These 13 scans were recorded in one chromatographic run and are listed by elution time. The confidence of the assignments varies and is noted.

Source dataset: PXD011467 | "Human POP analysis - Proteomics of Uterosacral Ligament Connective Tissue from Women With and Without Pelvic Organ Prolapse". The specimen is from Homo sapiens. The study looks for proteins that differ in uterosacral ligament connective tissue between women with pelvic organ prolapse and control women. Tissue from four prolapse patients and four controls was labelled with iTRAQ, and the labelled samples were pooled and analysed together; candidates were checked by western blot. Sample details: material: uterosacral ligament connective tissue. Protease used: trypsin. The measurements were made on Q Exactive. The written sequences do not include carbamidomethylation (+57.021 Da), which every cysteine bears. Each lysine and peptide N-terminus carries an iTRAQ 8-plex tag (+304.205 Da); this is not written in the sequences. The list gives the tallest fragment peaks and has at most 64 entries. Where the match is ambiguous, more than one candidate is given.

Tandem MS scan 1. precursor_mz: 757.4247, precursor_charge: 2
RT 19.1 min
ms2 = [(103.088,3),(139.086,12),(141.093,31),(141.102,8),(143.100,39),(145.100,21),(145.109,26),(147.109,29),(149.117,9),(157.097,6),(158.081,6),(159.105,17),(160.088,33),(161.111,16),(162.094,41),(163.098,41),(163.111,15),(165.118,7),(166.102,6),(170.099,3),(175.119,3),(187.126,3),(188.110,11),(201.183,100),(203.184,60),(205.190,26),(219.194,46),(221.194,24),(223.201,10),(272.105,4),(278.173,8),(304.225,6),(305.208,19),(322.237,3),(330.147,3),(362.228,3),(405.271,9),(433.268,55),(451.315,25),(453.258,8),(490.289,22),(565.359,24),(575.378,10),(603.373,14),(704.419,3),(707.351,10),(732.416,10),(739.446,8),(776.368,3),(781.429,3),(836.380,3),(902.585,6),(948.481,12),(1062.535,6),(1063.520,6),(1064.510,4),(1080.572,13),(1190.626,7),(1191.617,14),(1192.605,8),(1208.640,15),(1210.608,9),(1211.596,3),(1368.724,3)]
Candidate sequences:
* QGLETDNK isolated at M+1 - 0.99
Cleavages seen: 6 of 7; Taxon: Homo sapiens
Interpreted peaks: intact tag (305.208), a1 (405.271), b1 (433.268), y1 (451.315), b2 (490.289), y2 (565.359), a3 (575.378), b3 (603.373), a4 (704.419), b4 (732.416), y4 (781.429), b6 (948.481), b7 (1062.535), y7 (1080.572)

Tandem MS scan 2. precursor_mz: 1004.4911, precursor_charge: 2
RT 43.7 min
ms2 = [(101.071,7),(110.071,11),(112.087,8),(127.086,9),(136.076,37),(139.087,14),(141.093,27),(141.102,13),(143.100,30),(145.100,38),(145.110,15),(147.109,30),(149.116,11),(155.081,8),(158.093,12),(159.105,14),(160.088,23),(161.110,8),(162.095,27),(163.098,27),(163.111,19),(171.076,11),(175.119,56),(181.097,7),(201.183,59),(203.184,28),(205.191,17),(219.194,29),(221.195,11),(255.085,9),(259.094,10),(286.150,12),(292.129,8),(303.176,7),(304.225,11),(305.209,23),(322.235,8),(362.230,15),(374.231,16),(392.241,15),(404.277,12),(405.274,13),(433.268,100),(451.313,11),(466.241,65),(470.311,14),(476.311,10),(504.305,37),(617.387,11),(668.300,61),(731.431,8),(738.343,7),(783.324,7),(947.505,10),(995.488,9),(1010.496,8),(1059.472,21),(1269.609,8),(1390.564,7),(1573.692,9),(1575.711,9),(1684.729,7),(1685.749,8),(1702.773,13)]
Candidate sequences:
* QALNTDYLDSDYQR isolated at M+2 - 0.99
Cleavages seen: 10 of 13; Taxon: Homo sapiens
Interpreted peaks: Q immonium (101.071), R-NH3 immonium (112.087), Y immonium (136.076), y1-NH3 (158.093), y1 (175.119), y2-NH3 (286.150), y2 (303.176), intact tag (305.209), a1 (405.274), b1 (433.268), y3 (466.241), a2 (476.311), b2 (504.305), b3 (617.387), y5 (668.300), b4 (731.431), y6 (783.324), b6 (947.505), y8 (1059.472), y13 (1573.692)

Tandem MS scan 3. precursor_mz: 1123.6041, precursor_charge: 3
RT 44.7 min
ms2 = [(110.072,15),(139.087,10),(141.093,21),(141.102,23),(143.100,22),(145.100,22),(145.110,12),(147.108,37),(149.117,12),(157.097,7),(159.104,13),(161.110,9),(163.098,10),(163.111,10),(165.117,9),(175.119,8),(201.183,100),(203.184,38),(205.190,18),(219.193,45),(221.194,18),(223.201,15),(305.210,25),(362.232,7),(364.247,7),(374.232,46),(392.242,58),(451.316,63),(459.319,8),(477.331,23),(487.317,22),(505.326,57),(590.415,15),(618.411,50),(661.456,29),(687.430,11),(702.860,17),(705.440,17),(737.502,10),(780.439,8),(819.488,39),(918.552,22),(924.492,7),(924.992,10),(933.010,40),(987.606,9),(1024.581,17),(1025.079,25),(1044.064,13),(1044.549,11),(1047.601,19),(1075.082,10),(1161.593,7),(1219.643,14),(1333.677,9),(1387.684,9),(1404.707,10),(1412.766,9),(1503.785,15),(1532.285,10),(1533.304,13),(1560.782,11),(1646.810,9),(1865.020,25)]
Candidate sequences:
* SLLSNVEGDNAVPMQHNNRPTQPLK isolated at M+1 - 0.99
Cleavages seen: 14 of 24; Taxon: Homo sapiens
Interpreted peaks: H immonium (110.072), intact tag (305.210), a1 (364.247), b1 (392.242), y1 (451.316), a2 (477.331), b2-H2O (487.317), b2 (505.326), a3 (590.415), b3 (618.411), y3 (661.456), b4-H2O (687.430), b4 (705.440), b5 (819.488), b6 (918.552), y13-NH3++ (924.492), y13-NH3++ M+1 (924.992), y13++ (933.010), y6 (987.606), b7 (1047.601), y16++ (1075.082), b9 (1219.643), b10 (1333.677), b11-NH3 (1387.684), b11 (1404.707), b12 (1503.785), y13 (1865.020)

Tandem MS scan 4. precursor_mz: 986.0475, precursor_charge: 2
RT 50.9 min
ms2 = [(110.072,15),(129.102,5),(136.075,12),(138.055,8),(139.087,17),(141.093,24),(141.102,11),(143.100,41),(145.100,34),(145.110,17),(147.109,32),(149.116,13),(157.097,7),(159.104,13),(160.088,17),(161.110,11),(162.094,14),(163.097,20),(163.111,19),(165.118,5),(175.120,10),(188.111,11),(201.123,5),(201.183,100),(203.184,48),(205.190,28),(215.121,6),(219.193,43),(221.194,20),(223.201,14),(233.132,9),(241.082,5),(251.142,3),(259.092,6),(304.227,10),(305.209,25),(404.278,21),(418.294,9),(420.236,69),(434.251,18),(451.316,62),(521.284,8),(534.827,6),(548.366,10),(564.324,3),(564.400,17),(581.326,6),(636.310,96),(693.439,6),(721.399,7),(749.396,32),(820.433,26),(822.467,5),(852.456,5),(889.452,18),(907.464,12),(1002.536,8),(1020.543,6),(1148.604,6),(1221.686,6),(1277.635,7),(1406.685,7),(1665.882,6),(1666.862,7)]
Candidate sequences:
* DTDIASLQEELK isolated at M+1 - 0.99
Cleavages seen: 11 of 11; Taxon: Homo sapiens
Interpreted peaks: intact tag (305.209), b1 (420.236), y1 (451.316), b2 (521.284), y2 (564.400), b3 (636.310), y3 (693.439), a4 (721.399), b4 (749.396), b5 (820.433), b6-H2O (889.452), b6 (907.464), b7-H2O (1002.536), b7 (1020.543), b8 (1148.604), y8 (1221.686), b9 (1277.635), b10 (1406.685)

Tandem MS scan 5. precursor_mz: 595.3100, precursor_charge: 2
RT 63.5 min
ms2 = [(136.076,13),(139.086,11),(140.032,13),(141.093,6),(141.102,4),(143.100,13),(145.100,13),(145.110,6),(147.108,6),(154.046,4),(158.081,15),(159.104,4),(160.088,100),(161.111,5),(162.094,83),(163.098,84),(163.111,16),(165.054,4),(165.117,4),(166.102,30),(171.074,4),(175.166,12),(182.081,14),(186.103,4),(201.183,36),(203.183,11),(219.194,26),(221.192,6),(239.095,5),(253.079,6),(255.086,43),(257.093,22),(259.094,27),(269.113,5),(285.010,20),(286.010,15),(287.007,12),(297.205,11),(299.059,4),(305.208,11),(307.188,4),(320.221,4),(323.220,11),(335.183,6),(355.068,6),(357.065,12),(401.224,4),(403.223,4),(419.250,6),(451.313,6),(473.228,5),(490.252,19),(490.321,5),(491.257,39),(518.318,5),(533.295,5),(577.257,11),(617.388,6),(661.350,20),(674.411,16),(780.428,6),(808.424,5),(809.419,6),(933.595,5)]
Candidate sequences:
* NNAGFLSY - 0.75
* something unlisted - 0.25
Interpreted peaks: Y immonium (136.076), y1 (182.081), y2 (269.113), b1 (419.250), b2 (533.295), b4 (661.350), a5 (780.428), b5 (808.424)

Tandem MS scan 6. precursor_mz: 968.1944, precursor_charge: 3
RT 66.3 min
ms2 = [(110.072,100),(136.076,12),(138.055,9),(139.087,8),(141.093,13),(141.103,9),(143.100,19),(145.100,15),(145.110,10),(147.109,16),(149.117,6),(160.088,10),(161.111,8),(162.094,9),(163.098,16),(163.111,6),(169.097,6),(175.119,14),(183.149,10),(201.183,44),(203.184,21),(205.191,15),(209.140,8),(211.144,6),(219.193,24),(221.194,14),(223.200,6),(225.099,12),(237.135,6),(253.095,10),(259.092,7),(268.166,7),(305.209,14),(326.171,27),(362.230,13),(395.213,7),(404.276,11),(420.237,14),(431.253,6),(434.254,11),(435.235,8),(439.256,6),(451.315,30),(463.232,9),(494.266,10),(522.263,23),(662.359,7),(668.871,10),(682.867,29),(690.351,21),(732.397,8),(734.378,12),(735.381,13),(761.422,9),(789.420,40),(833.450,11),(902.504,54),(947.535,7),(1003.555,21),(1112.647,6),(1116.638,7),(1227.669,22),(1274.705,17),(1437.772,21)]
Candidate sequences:
* GCPAVLPIDHVYGTLGIVGATTTQR isolated at M+2 - 0.99
Cleavages seen: 15 of 24; Taxon: Homo sapiens
Interpreted peaks: H immonium (110.072), Y immonium (136.076), internal-PA-CO (141.103), internal-PA (169.097), y1 (175.119), internal-LP-CO (183.149), internal-HV-CO (209.140), internal-LP (211.144), internal-DH-CO (225.099), internal-HV (237.135), internal-DH (253.095), internal-PAV (268.166), internal-PID (326.171), b1 (362.230), internal-LPID (439.256), internal-PIDH (463.232), a2 (494.266), b2 (522.263), a4 (662.359), b10++ (682.867), b4 (690.351), b11++ (732.397), y7 (734.378), y7 M+1 (735.381), a5 (761.422), b5 (789.420), y8 (833.450), b6 (902.504), y10 (1003.555), b8 (1112.647), y11 (1116.638), b9 (1227.669), y13 (1274.705), y14 (1437.772)

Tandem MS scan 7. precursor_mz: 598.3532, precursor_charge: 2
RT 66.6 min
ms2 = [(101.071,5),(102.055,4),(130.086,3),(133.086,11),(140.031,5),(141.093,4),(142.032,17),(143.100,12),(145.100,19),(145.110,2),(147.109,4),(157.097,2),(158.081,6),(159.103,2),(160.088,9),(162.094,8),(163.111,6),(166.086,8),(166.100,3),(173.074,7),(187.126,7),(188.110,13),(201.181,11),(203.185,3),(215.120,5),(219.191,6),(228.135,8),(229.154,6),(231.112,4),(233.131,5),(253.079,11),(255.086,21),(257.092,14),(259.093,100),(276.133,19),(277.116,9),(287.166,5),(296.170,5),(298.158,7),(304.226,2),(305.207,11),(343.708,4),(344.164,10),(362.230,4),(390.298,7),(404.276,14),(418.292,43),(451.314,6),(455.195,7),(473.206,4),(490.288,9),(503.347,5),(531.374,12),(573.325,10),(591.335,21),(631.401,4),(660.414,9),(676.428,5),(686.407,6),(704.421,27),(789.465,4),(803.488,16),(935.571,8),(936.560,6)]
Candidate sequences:
* GQTLVVQF - 0.99
Cleavages seen: 6 of 7; Taxon: Homo sapiens
Interpreted peaks: Q immonium (101.071), y1 (166.086), y2-H2O (276.133), y2-NH3 (277.116), b1 (362.230), b2 (490.288), b3-H2O (573.325), b3 (591.335), a4 (676.428), b4-H2O (686.407), b4 (704.421), b5 (803.488)

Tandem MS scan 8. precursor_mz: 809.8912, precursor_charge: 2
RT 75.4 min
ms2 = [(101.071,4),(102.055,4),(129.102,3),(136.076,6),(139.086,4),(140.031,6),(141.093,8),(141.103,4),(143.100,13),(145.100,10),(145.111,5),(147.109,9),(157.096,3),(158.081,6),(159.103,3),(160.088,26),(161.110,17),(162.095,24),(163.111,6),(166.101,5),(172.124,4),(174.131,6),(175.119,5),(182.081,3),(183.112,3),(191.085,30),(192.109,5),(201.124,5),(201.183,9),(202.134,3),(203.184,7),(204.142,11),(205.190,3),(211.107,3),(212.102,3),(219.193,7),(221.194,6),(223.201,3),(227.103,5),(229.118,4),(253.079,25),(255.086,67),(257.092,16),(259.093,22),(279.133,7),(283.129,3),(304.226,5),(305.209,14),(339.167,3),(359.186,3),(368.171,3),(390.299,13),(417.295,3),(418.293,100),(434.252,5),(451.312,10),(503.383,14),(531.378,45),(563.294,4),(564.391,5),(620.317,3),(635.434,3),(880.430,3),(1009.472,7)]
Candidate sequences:
* EEGPYEVEVTY - 0.80
* something unlisted - 0.20
Interpreted peaks: E immonium (102.055), Y immonium (136.076), y1 (182.081), y2 (283.129), intact tag (305.209), b1 (434.252), b2 (563.294), b3 (620.317), b5 (880.430), b6 (1009.472)

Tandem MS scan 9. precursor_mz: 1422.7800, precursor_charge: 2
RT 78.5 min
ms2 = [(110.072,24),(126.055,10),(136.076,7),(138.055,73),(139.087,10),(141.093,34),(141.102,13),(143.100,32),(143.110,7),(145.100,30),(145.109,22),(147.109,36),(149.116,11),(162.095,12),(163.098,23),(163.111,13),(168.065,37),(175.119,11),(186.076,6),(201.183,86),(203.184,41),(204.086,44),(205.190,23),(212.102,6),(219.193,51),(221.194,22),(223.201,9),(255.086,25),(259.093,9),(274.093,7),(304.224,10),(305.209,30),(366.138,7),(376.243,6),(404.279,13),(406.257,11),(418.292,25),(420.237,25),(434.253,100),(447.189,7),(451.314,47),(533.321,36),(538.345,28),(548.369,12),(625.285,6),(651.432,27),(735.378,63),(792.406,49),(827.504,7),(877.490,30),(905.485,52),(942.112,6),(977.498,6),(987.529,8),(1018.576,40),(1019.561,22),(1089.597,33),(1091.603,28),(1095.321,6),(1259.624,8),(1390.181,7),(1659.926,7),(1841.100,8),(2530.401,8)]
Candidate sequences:
* EVSDGIIAPGYEEEALTILSK isolated at M+2 - 0.99
Cleavages seen: 10 of 20; Taxon: Homo sapiens
Interpreted peaks: Y immonium (136.076), intact tag (305.209), a1 (406.257), b1 (434.253), y1 (451.314), b2 (533.321), y2 (538.345), y3 (651.432), b4 (735.378), b5 (792.406), y13++ (877.490), b6 (905.485), b7 (1018.576), b8 (1089.597)

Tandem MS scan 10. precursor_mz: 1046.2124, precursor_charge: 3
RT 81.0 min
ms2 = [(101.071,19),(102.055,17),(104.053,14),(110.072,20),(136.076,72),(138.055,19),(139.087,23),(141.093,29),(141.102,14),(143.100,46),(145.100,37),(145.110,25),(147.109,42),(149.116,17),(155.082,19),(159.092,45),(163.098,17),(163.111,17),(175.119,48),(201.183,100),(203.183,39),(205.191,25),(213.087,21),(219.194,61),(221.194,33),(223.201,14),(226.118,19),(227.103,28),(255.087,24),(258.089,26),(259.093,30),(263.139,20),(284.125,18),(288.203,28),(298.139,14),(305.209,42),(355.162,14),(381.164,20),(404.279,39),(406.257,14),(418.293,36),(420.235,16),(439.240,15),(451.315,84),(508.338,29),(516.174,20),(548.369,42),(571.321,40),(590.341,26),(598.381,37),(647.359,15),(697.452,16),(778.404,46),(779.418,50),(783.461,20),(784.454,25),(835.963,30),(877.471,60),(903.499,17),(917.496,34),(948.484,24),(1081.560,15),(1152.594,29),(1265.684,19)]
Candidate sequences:
* VADGMVFGALLPCEECSGQLVFK isolated at M+1 - 0.98
Cleavages seen: 11 of 22; Taxon: Homo sapiens
Interpreted peaks: Q immonium (101.071), E immonium (102.055), M immonium (104.053), intact tag (305.209), b1 (404.279), y1 (451.315), internal-PCEE (516.174), b3 (590.341), y2 (598.381), b4 (647.359), y3 (697.452), b5 (778.404), b6 (877.471), b8 (1081.560), b9 (1152.594), b10 (1265.684)

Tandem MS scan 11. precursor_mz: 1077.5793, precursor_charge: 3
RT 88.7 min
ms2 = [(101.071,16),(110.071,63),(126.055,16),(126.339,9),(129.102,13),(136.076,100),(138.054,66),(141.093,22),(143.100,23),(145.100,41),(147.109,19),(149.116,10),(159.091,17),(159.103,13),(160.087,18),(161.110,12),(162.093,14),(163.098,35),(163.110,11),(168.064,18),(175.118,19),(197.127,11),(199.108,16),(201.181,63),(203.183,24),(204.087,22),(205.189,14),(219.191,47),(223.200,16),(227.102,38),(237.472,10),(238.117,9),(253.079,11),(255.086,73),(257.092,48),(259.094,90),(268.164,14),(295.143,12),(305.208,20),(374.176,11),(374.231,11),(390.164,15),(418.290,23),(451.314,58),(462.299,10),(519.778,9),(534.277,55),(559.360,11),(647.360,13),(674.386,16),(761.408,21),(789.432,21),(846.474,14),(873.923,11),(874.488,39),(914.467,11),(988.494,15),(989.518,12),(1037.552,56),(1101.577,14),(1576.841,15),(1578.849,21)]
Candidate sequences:
* NDINIYPEYILPGIAHLAQDDATIVR isolated at M+2 - 0.90
Cleavages seen: 11 of 25; Taxon: Homo sapiens
Interpreted peaks: Q immonium (101.071), H immonium (110.071), Y immonium (136.076), y1 (175.118), internal-LPG (268.164), internal-YPE (390.164), b2 (534.277), y5 (559.360), b3 (647.360), y6 (674.386), b4 (761.408), b5 (874.488), y9 (988.494), b6 (1037.552), y10 (1101.577), y15 (1576.841)

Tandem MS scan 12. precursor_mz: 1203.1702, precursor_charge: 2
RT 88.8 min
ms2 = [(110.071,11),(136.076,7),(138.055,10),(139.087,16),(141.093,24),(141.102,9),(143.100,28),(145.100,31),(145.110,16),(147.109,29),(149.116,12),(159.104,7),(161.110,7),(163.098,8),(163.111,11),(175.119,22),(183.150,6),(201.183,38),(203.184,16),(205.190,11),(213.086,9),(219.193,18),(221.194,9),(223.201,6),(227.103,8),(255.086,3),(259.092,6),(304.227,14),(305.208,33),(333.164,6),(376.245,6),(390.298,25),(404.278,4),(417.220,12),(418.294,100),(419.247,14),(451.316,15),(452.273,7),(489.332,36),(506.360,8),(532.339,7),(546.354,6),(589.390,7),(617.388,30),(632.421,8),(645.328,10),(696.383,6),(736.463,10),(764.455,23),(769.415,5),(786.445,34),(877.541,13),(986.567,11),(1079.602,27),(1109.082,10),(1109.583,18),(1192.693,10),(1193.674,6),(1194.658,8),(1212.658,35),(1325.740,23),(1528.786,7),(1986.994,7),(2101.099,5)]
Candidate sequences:
* IAQFLSDIPETVPLSTVNR isolated at M+1 - 0.99
Cleavages seen: 10 of 18; Taxon: Homo sapiens
Interpreted peaks: y1 (175.119), internal-PE (227.103), a1 (390.298), b1 (418.294), b2 (489.332), a3 (589.390), b3 (617.388), a4 (736.463), b4 (764.455), y7-NH3 (769.415), y7 (786.445), b5 (877.541), y9 (986.567), b7 (1079.602), b8 (1192.693), parent-H2O++ (1193.674), y11-H2O (1194.658), y11 (1212.658), y12 (1325.740)

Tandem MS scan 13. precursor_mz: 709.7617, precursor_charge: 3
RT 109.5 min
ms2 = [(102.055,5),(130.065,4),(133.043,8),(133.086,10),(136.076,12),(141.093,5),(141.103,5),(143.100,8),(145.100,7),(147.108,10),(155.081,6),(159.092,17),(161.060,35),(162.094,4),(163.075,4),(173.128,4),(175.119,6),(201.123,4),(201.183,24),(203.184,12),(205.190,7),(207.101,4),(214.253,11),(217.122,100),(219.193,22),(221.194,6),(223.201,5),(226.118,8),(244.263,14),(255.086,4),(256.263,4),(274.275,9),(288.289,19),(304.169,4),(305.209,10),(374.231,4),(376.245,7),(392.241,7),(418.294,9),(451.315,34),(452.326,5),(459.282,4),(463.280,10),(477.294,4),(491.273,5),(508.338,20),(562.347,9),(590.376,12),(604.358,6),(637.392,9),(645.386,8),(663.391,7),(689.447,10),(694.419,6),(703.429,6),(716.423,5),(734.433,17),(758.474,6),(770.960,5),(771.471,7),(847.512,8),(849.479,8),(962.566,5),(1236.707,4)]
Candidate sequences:
* SGLTADSKLHGK isolated at M+1 - 0.99
Cleavages seen: 8 of 11; Taxon: Homo sapiens
Interpreted peaks: intact tag (305.209), b1 (392.241), y1 (451.315), y2 (508.338), b3 (562.347), y3 (645.386), b4 (663.391), parent-H2O+++ (703.429), b5-H2O (716.423), b5 (734.433), y4 (758.474)